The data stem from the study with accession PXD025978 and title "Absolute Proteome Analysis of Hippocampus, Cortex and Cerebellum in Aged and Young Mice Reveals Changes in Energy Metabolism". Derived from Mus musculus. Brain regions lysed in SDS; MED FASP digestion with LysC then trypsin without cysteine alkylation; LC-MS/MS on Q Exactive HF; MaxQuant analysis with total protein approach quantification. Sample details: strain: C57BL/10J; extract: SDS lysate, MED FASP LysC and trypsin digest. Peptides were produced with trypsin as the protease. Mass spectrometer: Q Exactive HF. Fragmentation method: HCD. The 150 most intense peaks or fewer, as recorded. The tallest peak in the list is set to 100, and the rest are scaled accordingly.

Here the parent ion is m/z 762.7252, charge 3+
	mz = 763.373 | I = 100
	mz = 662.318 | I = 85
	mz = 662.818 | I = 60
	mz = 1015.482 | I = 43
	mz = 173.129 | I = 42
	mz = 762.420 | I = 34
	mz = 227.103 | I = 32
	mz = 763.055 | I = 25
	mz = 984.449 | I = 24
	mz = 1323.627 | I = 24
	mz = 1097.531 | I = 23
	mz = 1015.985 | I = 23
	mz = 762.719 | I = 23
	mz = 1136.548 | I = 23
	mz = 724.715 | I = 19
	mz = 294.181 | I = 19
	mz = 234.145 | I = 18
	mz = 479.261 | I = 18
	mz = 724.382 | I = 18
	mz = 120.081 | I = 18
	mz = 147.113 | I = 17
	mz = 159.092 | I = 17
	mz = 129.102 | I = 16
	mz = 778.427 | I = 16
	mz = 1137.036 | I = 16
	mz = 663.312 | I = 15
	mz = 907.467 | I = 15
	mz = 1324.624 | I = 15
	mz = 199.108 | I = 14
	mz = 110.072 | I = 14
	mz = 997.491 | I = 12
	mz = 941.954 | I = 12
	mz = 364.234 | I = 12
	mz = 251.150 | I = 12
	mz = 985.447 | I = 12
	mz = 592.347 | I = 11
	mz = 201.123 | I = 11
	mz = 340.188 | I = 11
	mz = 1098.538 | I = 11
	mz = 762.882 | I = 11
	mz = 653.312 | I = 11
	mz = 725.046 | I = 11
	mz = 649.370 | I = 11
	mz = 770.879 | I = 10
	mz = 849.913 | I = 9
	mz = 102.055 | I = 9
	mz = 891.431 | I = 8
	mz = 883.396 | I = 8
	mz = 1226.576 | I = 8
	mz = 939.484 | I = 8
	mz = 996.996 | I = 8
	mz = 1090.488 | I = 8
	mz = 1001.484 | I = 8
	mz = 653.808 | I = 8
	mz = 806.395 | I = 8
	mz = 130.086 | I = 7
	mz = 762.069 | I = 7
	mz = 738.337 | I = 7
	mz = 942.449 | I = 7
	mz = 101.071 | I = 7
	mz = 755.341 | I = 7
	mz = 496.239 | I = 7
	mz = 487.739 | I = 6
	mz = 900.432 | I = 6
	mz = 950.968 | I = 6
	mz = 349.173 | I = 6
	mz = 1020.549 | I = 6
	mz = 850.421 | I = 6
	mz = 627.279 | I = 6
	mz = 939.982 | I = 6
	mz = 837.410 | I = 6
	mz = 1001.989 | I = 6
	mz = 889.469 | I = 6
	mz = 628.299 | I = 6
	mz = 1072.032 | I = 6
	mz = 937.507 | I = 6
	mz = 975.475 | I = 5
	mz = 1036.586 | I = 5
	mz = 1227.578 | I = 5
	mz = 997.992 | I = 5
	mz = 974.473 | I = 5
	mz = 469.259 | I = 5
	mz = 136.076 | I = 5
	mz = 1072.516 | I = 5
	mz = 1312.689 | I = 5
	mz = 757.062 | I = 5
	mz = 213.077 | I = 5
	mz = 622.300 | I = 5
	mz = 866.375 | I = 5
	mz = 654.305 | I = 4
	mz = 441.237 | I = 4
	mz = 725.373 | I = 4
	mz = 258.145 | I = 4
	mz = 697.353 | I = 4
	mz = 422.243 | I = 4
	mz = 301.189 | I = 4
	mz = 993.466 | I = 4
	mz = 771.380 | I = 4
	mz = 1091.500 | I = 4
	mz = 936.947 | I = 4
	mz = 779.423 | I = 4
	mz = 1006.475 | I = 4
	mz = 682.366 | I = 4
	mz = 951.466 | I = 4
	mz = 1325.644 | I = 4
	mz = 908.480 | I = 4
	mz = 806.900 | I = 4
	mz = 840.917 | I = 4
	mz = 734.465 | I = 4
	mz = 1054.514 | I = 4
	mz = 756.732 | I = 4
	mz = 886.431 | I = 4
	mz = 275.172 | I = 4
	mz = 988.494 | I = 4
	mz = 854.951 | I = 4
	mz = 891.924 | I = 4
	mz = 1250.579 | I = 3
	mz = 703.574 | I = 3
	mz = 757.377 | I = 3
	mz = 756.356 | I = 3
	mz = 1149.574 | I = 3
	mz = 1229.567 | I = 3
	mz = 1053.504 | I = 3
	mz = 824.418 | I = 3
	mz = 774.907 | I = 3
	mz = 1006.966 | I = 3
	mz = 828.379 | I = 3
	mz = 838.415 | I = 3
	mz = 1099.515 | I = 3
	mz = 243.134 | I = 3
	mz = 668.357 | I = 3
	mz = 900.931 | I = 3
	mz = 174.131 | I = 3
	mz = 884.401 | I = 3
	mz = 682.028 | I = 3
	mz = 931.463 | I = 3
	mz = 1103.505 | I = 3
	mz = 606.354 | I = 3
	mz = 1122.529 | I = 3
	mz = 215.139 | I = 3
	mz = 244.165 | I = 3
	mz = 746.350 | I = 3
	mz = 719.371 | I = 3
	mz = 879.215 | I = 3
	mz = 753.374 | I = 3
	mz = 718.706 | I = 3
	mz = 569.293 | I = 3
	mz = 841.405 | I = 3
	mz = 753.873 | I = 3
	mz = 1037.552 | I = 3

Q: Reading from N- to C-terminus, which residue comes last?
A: K, lysine.

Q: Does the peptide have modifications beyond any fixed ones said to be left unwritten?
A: None to report.

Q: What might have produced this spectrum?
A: DPVSRTPALVFEHVNNTDFK, high, 99%

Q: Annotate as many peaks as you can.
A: 763.055 parent^3 M+1, 762.719 parent^3, 724.715 y19^3 M+1, 294.181 y2, 724.382 y19^3, 120.081 imm. F, 147.113 y1, 129.102 y1-18, 110.072 imm. H, 997.491 b18^2 M+1, 725.046 y19^3 M+2, 102.055 imm. E, 939.484 b17^2, 996.996 b18^2, 130.086 y1-17, 738.337 y6, 487.739 y8^2, 939.982 b17^2 M+1, 837.410 y7, 937.507 b9, 975.475 y8 M+1, 1036.586 b10, 997.992 b18^2 M+2, 974.473 y8, 469.259 b9^2, 1312.689 b12, 757.062 parent-18^3 M+1, 756.732 parent-18^3, 988.494 b18-17^2, 1250.579 y10, 824.418 b8, 774.907 b14^2, 838.415 y7 M+1, 1103.505 y9, 1037.552 y18^2
Likely interfering peptide: ERTAQQQLEQRGDASTTEIEWLGFQK (4+), giving 275.172 y2, 479.261 y4, 592.347 y5, 778.427 y6, 907.467 y7, 1020.549 y8